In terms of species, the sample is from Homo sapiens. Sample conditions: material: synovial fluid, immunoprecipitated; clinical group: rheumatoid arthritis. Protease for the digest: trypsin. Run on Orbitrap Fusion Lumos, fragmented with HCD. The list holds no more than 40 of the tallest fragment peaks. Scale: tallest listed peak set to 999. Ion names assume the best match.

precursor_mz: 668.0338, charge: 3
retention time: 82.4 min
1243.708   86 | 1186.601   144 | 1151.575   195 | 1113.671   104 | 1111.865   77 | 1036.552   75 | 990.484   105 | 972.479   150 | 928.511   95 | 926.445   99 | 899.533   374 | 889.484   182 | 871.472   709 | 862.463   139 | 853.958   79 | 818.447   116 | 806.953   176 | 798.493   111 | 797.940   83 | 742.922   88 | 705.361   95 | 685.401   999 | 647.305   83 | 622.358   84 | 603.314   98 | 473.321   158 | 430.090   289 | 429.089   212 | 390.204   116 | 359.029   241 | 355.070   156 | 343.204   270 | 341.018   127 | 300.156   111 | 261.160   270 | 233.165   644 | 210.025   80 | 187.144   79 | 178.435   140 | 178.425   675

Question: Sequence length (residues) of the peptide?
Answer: 17 amino acid residues.

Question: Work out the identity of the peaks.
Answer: y_4 (473.321) | y_6 (685.401) | y_6++ (343.204) | y_7 (798.493) | y_8 (899.533) | y_10 (1113.671) | y_13++ (742.922) | y_14++ (806.953) | y_15++ (871.472) | b_2 (261.160) | b_3 (390.204) | b_5 (647.305) | b_8 (990.484) | y_14-H2O++ (797.940) | y_15-H2O++ (862.463) | b_8-H2O (972.479) | b_10-H2O (1186.601) | a_2 (233.165)

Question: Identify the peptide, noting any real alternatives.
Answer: FLEQELETITIPDLRGK, firm
Further peaks fit a co-eluting peptide: LADFALLC[Carbamidomethyl]LDGK (2+), giving b_3 (300.156) | y_6 (705.361) | y_7 (818.447) | y_8 (889.484) | y_9 (1036.552) | y_10 (1151.575)